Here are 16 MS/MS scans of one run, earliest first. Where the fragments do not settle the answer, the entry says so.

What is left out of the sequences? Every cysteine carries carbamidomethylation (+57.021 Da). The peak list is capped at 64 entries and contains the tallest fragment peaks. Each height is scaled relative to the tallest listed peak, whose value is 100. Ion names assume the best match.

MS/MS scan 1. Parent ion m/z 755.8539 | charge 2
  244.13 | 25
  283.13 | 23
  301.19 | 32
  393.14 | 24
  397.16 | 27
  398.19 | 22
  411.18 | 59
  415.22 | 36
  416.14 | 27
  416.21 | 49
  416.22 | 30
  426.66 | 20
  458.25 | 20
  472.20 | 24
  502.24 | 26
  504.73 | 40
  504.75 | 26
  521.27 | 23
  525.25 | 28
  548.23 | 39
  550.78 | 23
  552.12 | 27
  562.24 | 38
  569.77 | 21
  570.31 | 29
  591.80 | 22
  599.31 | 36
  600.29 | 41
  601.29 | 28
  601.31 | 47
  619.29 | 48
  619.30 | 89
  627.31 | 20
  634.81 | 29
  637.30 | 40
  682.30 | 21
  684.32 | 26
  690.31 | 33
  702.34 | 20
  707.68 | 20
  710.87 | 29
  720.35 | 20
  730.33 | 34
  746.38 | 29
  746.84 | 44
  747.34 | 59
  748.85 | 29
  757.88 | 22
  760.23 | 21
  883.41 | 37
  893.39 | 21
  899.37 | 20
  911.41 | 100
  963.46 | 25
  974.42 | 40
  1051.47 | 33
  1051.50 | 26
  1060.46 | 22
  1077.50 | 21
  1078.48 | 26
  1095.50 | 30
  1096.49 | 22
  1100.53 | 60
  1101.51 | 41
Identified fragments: no ion series assigned
Candidate peptides: unassigned

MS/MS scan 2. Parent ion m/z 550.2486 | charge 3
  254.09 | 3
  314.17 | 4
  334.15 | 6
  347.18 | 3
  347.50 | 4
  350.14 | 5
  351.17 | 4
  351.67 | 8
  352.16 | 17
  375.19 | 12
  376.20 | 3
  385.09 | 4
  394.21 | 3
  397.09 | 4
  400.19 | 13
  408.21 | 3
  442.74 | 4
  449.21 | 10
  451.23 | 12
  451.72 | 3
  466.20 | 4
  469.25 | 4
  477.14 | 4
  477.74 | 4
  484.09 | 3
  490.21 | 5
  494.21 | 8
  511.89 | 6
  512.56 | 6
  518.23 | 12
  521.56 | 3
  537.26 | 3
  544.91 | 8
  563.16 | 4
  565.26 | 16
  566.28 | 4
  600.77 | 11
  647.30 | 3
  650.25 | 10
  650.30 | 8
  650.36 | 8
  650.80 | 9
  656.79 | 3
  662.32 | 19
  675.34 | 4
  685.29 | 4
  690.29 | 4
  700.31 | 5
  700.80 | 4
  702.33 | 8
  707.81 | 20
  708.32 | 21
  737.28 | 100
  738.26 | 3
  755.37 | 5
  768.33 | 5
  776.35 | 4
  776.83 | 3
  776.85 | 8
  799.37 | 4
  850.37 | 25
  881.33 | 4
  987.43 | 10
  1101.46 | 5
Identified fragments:
mz,ion
375.19,y3
490.21,y4
650.25,y5
737.28,y6
850.37,y7
987.43,y8
494.21,y8++
1101.46,y9
600.77,y10++
650.30,y11++
707.81,y12++
776.35,y13++
350.14,b3
449.21,b4
662.32,b6
799.37,b7
400.19,b7++
451.23,internal-HDVV
650.80,y11++ isotope
708.32,y12++ isotope
Candidate peptides:
#1 PHDVVNHLSCDEAR | near certain, 99%
Calculated monoisotopic mass: 1647.7424 Da
Residues whose order the peaks leave open: E12-R14

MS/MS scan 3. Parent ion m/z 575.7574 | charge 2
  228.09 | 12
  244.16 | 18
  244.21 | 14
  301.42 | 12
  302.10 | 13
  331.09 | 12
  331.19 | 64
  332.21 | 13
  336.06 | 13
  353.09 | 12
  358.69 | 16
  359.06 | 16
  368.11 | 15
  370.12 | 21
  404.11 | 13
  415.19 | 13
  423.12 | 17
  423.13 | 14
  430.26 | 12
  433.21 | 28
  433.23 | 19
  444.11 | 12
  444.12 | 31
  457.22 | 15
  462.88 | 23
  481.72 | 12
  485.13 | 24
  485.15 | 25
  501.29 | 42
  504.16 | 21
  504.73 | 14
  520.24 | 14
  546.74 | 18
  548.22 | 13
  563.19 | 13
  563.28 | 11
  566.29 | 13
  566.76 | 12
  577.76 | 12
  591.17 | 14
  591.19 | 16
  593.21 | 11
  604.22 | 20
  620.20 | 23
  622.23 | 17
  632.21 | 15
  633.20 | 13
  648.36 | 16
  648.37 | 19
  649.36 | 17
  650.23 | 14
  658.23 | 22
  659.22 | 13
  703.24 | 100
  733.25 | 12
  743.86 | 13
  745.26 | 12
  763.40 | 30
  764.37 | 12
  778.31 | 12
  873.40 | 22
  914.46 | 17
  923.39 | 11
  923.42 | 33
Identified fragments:
mz,ion
244.16,y2
331.19,y3
430.26,y4
501.29,y5
648.37,y6
763.40,y7
923.42,y8
228.09,b3
650.23,b6
481.72,y9-H2O++
370.12,b4-H2O
485.15,b5-H2O
632.21,b6-H2O
703.24,b7-H2O
566.76,precursor-H2O++
423.13,internal-CDF
Candidate peptides:
#1 ST[-18.0106]GCDFAVSPK | toss-up, 50%
#2 S[-18.0106]TGCDFAVSPK | long shot, 35%
The fragments leave the site open.

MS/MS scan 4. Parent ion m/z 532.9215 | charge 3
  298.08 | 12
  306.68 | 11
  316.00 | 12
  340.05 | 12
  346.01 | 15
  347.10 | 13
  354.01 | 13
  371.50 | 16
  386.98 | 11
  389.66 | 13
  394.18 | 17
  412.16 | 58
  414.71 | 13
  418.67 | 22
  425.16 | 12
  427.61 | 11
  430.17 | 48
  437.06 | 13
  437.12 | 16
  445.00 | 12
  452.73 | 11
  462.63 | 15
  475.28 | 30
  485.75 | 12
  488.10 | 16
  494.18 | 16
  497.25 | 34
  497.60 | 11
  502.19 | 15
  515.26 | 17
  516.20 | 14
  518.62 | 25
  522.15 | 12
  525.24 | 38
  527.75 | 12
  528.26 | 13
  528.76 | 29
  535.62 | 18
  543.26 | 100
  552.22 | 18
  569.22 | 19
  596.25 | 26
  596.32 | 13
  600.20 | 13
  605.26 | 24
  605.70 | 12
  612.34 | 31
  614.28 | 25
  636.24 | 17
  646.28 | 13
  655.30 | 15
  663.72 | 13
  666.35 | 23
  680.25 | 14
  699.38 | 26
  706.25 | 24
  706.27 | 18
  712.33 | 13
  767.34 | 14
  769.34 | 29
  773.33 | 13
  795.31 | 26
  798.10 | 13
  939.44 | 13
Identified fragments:
mz,ion
475.28,y4
612.34,y5
306.68,y5++
699.38,y6
414.71,y7++
527.75,y9++
430.17,b4
543.26,b5
769.34,b7
605.26,b11++
939.44,y8-H2O
412.16,b4-H2O
525.24,b5-H2O
596.25,b11-H2O++
515.26,a5
Candidate peptides:
#1 QT[-18.0106]MSLPEESHSQIK | toss-up, 50%
#2 QTMS[-18.0106]LPEESHSQIK | long shot, 35%
The fragments leave the site open.

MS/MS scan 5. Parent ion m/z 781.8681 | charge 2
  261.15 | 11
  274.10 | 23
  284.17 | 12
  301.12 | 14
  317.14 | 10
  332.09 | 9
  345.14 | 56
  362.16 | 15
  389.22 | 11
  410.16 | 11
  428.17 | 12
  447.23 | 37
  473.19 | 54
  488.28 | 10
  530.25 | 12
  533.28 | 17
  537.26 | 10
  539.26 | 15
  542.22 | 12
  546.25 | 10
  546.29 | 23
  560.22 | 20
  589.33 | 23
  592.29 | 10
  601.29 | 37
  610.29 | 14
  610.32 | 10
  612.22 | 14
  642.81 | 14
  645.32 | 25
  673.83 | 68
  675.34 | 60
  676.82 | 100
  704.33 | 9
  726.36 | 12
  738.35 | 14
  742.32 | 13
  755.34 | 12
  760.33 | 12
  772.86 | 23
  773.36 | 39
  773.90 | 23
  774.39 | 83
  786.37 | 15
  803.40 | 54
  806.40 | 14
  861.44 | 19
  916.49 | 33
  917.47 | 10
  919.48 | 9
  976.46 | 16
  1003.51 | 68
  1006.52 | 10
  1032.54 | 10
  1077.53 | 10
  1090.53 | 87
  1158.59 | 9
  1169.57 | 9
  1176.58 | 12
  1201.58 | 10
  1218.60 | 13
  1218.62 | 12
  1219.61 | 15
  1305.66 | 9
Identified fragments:
mz,ion
284.17,y2
447.23,y3
546.29,y4
675.34,y5
803.40,y6
916.49,y7
1003.51,y8
1090.53,y9
1218.60,y10
645.32,y11++
673.83,y12++
738.35,y13++
274.10,b3
345.14,b4
473.19,b5
560.22,b6
760.33,b8
786.37,y6-NH3
537.26,y9-NH3++
1201.58,y10-NH3
601.29,y10-NH3++
542.22,b6-H2O
742.32,b8-H2O
317.14,a4
772.86,precursor-H2O++
773.36,precursor-NH3++
1219.61,y10 isotope
Candidate peptides:
#1 SEGAQSSLQEVYHK | near certain, 99%
Calculated monoisotopic mass: 1561.7372 Da
Residues whose order the peaks leave open: H13-K14

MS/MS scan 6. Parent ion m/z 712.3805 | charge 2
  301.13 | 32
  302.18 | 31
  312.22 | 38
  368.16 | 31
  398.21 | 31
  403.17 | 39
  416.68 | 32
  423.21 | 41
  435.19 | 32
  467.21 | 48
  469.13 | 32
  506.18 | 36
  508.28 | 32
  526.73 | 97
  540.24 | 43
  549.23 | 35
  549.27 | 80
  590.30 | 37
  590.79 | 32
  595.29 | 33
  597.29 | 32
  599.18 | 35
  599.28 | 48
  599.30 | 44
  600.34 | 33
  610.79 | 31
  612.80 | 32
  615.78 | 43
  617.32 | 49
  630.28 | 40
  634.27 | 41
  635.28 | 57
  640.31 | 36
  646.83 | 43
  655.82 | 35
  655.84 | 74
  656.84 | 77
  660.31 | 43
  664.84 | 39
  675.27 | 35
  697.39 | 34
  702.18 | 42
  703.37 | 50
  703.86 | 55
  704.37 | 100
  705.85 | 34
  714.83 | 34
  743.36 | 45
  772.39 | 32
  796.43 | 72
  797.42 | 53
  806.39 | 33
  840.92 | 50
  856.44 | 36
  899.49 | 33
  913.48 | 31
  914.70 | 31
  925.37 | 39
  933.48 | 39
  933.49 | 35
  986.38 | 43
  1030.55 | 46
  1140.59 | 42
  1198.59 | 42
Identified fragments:
mz,ion
398.21,y3
796.43,y7
933.49,y8
599.30,y10++
655.84,y11++
743.36,b6
856.44,b7
913.48,b8
1140.59,b10
590.30,y10-H2O++
590.79,y10-NH3++
646.83,y11-H2O++
703.37,precursor-H2O++
703.86,precursor-NH3++
Candidate peptides:
#1 ILTYHDIGLNHK | near certain, 99%
Calculated monoisotopic mass: 1422.7619 Da
Residues whose order the peaks leave open: T3-Y4, H11-K12

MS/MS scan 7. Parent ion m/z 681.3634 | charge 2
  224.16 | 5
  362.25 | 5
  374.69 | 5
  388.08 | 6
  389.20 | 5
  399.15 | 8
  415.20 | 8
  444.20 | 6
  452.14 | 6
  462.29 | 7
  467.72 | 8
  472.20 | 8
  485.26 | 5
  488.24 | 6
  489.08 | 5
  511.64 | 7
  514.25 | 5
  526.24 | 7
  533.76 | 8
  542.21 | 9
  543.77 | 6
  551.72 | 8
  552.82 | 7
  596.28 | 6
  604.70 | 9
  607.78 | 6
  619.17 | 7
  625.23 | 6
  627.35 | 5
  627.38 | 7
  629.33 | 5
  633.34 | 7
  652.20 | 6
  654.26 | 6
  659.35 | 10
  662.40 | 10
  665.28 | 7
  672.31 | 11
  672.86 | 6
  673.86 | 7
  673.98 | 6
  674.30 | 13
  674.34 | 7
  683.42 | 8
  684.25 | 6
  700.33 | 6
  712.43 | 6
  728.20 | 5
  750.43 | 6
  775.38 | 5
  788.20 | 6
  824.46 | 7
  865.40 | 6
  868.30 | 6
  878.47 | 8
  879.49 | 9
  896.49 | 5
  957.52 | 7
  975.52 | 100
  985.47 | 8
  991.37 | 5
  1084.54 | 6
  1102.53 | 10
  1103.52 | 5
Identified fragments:
mz,ion
462.29,y4
662.40,y6
878.47,y8
975.52,y9
700.33,b6
1102.53,b10
957.52,y9-H2O
596.28,b5-NH3
1084.54,b10-H2O
672.86,precursor-NH3++
389.20,internal-SSLT
514.25,internal-PESSL
Candidate peptides:
#1 [-18.0106]-EFKPESSLTTLK | long shot, 35%

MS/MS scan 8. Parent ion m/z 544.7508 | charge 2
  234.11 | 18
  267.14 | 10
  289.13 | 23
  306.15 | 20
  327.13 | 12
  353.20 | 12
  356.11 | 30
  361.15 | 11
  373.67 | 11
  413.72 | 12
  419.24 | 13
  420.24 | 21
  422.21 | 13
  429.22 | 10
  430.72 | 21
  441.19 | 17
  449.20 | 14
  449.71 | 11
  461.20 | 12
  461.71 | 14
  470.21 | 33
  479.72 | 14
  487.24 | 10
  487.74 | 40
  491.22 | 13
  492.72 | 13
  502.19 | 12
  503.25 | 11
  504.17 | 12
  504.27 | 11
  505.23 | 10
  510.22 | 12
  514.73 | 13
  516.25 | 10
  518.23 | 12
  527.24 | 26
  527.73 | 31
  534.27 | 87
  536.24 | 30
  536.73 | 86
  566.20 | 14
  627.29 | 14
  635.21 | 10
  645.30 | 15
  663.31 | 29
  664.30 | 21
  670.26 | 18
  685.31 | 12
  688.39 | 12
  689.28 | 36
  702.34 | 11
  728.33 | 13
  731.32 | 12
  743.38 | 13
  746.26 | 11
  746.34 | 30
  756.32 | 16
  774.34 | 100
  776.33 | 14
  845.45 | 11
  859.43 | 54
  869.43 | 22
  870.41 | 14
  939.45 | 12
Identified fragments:
mz,ion
306.15,y2
419.24,y3
534.27,y4
663.31,y5
746.34,y6
373.67,y6++
859.43,y7
487.24,y8++
670.26,b6
289.13,y2-NH3
516.25,y4-H2O
645.30,y5-H2O
728.33,y6-H2O
536.24,precursor-NH3++
441.19,internal-LT[-18.0106]ED
Candidate peptides:
#1 DNLT[-18.0106]EDIMR | likely, 65%
#2 DNLTE[-18.0106]DIMR | long shot, 20%
The fragments leave the site open.

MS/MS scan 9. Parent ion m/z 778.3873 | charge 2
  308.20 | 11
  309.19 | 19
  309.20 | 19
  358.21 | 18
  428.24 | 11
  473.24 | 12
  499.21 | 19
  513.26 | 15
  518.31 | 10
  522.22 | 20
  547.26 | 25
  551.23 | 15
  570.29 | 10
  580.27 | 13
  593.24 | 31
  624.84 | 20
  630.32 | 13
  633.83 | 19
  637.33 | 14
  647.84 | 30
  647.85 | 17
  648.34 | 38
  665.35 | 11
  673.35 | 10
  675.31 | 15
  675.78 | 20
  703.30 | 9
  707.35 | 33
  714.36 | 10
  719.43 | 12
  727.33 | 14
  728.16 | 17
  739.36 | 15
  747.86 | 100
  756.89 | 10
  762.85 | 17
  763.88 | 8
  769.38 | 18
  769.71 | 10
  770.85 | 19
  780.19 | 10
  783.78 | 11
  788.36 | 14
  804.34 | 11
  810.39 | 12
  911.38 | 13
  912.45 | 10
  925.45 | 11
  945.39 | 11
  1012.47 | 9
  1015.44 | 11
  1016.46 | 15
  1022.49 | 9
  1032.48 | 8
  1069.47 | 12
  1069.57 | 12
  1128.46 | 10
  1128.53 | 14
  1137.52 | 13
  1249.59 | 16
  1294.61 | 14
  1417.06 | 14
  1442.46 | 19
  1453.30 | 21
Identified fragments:
mz,ion
428.24,y4
308.20,b3
1015.44,b9
1128.53,b10
1294.61,b12-H2O
769.38,precursor-H2O++
Candidate peptides:
#1 PPLPACEYSLPSPK | long shot, 30%

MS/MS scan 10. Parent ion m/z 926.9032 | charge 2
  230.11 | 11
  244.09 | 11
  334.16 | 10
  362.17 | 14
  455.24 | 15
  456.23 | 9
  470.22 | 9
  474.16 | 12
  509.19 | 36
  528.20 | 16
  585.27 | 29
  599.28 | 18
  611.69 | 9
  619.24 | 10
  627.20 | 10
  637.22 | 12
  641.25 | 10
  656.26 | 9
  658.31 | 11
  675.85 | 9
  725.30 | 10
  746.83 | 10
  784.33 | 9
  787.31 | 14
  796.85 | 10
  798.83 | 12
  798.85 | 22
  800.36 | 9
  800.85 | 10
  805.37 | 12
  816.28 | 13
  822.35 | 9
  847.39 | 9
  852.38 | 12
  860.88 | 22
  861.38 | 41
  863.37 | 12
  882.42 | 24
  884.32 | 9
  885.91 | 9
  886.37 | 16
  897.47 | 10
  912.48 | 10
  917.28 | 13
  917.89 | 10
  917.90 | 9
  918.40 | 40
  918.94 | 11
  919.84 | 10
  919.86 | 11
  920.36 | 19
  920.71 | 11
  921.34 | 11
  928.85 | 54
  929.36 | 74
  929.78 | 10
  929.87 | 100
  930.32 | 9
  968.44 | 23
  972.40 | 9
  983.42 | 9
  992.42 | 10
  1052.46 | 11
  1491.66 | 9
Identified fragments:
mz,ion
362.17,y3
509.19,y4
656.26,y5
784.33,y6
972.40,y8
455.24,b4
968.44,b9
599.28,b11++
1491.66,b13
796.85,b14++
860.88,b15++
244.09,y2-NH3
852.38,b15-NH3++
917.90,precursor-H2O++
918.40,precursor-NH3++
861.38,b15++ isotope
Candidate peptides:
#1 FHLGEPEASTQFM[+15.9949]TQN | near certain, 99%
Calculated monoisotopic mass: 1851.8098 Da
Residues whose order the peaks leave open: F1-G4, E5-A8

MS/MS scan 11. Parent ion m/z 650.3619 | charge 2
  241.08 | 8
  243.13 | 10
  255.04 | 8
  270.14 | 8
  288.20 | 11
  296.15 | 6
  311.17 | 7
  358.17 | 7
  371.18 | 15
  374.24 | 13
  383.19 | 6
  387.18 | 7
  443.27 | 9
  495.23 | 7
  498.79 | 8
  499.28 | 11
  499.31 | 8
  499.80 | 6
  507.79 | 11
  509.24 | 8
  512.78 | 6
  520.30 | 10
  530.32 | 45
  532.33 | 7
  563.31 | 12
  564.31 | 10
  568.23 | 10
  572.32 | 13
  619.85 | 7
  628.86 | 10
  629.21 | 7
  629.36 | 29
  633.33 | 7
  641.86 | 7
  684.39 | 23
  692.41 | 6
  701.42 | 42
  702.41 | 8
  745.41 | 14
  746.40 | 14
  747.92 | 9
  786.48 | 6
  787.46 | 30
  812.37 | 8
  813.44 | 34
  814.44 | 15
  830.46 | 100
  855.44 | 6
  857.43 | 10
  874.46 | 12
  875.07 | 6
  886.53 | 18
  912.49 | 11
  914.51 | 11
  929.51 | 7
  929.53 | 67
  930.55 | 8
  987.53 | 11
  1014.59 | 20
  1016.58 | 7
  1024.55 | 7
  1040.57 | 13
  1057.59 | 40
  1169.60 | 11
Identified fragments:
mz,ion
288.20,y2
530.32,y4
701.42,y5
830.46,y6
929.53,y7
1057.59,y8
243.13,b2
371.18,b3
563.31,b9++
684.39,y5-NH3
813.44,y6-NH3
1040.57,y8-NH3
520.30,y8-H2O++
1169.60,y9-NH3
Candidate peptides:
#1 LEQVEK[+43.0058]ELLR | very likely, 90%
Calculated monoisotopic mass: 1298.7194 Da
Residues whose order the peaks leave open: L1-E2, E7-L8

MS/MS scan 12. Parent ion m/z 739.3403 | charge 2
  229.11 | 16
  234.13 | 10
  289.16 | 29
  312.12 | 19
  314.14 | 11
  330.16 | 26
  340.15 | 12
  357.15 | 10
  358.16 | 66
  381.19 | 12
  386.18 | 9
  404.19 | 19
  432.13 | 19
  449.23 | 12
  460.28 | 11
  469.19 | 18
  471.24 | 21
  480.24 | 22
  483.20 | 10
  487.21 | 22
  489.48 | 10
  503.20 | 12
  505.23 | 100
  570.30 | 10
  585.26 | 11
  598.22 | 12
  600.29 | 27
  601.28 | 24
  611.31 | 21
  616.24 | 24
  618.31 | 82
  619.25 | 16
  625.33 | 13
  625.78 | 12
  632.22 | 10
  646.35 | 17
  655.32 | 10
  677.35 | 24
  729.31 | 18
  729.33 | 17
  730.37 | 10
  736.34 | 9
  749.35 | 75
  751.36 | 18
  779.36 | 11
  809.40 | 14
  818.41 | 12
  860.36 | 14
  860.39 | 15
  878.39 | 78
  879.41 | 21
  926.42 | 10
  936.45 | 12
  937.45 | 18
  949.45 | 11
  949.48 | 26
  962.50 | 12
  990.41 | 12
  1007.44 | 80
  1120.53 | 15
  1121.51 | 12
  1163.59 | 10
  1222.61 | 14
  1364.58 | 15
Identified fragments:
mz,ion
289.16,y2
404.19,y3
505.23,y4
618.31,y5
749.35,y6
878.39,y7
1007.44,y8
1120.53,y9
1364.58,y11
229.11,b2
358.16,b3
471.24,b4
600.29,b5
729.33,b6
860.36,b7
386.18,y3-H2O
601.28,y5-NH3
860.39,y7-H2O
990.41,y8-NH3
340.15,b3-H2O
330.16,a3
Candidate peptides:
#1 LDELEEMLTN[+0.9840]NR | very likely, 90%
#2 LDELEEMLTNN[+0.9840]R | long shot, 10%
The fragments leave the site open.
Calculated monoisotopic mass: 1476.6766 Da
Residues whose order the peaks leave open: N11-R12

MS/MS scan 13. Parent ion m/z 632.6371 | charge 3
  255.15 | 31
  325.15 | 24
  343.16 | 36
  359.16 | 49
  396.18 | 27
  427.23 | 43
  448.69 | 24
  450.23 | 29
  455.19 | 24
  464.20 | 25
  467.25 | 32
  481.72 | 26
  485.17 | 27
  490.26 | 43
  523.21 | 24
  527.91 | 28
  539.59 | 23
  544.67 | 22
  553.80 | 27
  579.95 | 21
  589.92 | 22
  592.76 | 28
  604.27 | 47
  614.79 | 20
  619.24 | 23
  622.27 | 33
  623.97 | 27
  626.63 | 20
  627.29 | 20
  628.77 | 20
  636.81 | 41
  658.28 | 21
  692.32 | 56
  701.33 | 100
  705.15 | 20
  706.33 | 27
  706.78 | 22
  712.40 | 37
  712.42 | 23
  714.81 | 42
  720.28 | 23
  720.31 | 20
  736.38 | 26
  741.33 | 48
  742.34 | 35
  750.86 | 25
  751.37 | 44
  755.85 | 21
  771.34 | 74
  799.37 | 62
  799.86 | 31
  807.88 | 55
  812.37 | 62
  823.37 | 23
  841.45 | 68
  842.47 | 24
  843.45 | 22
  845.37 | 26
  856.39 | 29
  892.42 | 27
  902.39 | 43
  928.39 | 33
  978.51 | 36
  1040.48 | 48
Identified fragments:
mz,ion
712.42,y6
841.45,y7
978.51,y8
636.81,y10++
701.33,y11++
750.86,y12++
799.37,y13++
396.18,b4
592.76,b10++
714.81,b12++
692.32,y11-H2O++
742.34,y12-NH3++
626.63,precursor-H2O+++
523.21,internal-VEMY
751.37,y12++ isotope
Candidate peptides:
#1 NALN[-17.0265]VEMYHEIMHALK | toss-up, 45%
#2 N[-17.0265]ALNVEMYHEIMHALK | long shot, 30%
The fragments leave the site open.

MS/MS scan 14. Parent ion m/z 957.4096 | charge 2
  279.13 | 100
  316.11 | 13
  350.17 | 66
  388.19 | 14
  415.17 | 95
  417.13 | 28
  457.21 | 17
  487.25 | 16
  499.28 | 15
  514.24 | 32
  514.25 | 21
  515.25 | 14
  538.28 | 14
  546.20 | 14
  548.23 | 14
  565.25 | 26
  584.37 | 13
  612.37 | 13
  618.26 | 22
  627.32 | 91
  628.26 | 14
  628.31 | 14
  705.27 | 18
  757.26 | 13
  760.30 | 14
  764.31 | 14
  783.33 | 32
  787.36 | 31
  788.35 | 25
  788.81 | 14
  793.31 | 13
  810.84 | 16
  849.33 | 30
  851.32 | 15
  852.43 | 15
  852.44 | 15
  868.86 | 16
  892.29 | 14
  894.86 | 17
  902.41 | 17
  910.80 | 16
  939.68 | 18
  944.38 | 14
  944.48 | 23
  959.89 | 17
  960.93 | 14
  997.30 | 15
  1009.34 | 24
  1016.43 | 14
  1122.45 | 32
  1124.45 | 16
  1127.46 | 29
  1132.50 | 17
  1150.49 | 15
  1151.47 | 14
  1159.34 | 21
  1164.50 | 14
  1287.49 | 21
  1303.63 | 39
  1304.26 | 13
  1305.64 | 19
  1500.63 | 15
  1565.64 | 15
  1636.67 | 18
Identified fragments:
mz,ion
279.13,y2
350.17,y3
565.25,y5
783.33,y7
1127.46,y11
1287.49,y12
316.11,b3
415.17,b4
514.25,b5
627.32,b6
787.36,b7
548.23,y5-NH3
Candidate peptides:
#1 DAEVVLCGGTESMSQAPY | near certain, 99%
Calculated monoisotopic mass: 1912.8183 Da
Residues whose order the peaks leave open: D1-E3, G8-E11, S12-M13, S14-Q15, P17-Y18

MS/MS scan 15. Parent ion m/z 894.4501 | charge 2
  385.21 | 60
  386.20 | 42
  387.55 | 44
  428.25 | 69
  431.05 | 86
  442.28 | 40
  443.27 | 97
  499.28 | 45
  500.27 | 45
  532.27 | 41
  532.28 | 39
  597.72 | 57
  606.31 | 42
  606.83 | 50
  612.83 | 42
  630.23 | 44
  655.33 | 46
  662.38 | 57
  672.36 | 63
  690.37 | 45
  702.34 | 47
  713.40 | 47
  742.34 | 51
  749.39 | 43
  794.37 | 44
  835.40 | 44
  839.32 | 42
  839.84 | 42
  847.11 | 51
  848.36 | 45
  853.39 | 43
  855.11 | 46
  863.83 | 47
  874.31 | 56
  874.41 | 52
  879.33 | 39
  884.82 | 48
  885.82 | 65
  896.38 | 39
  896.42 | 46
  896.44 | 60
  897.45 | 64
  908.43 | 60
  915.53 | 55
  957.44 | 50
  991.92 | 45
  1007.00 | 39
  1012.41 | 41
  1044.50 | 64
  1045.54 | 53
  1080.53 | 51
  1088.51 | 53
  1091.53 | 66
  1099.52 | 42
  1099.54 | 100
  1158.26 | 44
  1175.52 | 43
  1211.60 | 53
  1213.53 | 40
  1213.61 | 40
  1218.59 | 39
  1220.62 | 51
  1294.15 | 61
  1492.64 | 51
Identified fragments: no ion series assigned
Candidate peptides: no peptide assigned

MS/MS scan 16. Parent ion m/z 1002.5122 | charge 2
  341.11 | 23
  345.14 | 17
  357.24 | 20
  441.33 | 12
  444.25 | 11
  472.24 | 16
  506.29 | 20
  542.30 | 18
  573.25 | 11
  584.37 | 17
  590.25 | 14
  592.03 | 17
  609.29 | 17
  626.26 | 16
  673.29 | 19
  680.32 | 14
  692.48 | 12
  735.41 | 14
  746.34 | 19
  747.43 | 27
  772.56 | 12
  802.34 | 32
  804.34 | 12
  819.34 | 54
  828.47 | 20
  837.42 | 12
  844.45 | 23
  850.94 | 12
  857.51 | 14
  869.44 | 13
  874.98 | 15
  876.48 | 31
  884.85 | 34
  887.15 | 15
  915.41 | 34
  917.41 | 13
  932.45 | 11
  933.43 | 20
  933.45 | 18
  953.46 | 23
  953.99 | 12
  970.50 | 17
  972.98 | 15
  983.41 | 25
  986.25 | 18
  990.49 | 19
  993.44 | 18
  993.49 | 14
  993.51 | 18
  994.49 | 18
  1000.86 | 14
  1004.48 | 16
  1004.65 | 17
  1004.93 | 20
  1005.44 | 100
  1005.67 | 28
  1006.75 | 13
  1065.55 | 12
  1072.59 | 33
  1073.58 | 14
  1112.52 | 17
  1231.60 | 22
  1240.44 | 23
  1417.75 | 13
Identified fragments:
mz,ion
584.37,y6
747.43,y7
876.48,y8
1072.59,y10
819.34,b7
932.45,b8
802.34,b7-NH3
915.41,b8-NH3
993.51,precursor-H2O++
345.14,internal-NET
Candidate peptides:
#1 VM[+15.9949]IDNETLPVEYLGGKPL | likely, 75%

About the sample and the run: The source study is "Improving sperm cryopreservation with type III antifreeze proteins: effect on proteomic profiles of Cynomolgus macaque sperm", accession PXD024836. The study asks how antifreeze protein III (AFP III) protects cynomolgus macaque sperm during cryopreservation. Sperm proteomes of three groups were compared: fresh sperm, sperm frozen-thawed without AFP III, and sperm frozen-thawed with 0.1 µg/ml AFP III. Recorded for this sample: organism: Macaca fascicularis; material: sperm. Enzyme used for proteolysis: trypsin. MS instrument: timsTOF Pro.